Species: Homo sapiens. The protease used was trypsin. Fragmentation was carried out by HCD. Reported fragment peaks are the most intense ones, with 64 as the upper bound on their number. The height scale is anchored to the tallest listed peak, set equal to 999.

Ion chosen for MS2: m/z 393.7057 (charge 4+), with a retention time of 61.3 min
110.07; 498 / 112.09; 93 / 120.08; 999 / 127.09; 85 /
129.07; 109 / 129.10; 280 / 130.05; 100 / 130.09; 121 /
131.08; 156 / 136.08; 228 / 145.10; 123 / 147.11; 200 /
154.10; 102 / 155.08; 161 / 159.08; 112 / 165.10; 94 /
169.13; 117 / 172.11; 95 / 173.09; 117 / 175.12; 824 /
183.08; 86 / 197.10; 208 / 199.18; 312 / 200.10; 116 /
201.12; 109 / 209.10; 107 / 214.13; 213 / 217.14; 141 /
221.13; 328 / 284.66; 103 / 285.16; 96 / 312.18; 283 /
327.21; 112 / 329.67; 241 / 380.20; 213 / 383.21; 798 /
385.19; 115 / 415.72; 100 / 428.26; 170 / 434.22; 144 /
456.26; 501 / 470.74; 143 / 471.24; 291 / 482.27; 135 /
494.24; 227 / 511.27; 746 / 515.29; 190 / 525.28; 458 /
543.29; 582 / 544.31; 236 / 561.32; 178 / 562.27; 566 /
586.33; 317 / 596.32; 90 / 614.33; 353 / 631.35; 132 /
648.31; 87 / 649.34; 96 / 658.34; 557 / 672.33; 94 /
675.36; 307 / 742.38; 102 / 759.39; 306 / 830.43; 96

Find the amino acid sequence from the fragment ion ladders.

With m/z 393.7057 and charge 4+, the precursor has a neutral mass of 1570.794 Da.

Beginning at water plus a proton (19.018), read the y ions from the C-terminus:
y1 175.12: +156.10 = R
y2 312.18: +137.06 = H
y3 383.21: +71.03 = A
y4 511.27: +128.06 = Q
y5 658.34: +147.07 = F
y6 759.39: +101.05 = T
y7 830.43: +71.04 = A
From the last y ion to the whole peptide (MH+): 741.37 = unidentified residues

For the b series, read from the N-terminus and start from a proton (1.007):
b2 214.13: +213.12 = a gap that fits G + R, or N + V (order open)
b3 327.21: +113.08 = L/I
b4 456.26: +129.05 = E
b5 543.29: +87.03 = S
b6 614.33: +71.04 = A
b7 742.38: +128.05 = Q

So far the sequence reads [213.12]LESAQATFQAHR, with masses in place of the unread parts. Any L could be I.

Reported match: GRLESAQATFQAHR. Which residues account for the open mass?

GR accounts for the 213.12 gap (calc. 213.123).
Total: 1570.796 Da calculated, 1570.794 Da from the precursor.

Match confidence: 0.99
Fragment ions:
- 175.12: y1
- 312.18: y2
- 383.21: y3
- 511.27: y4
- 658.34: y5
- 329.67: y5++
- 759.39: y6
- 380.20: y6++
- 830.43: y7
- 415.72: y7++
- 214.13: b2
- 327.21: b3
- 456.26: b4
- 543.29: b5
- 614.33: b6
- 742.38: b7
- 494.24: y4-NH3
- 470.74: y8-H2O++
- 471.24: y8-NH3++
- 197.10: b2-NH3
- 525.28: b5-H2O
- 596.32: b6-H2O
- 428.26: a4
- 515.29: a5
- 586.33: a6
- 131.08: int(SA-CO)
- 145.10: int(AT-CO)
- 155.08: int(AT-H2O)
- 159.08: int(SA)
- 172.11: int(AQ-CO)
- 173.09: int(AT)
- 200.10: int(AQ)
- 209.10: int(AH)
- 110.07: Imm-H
- 112.09: Imm-R-NH3
- 120.08: Imm-F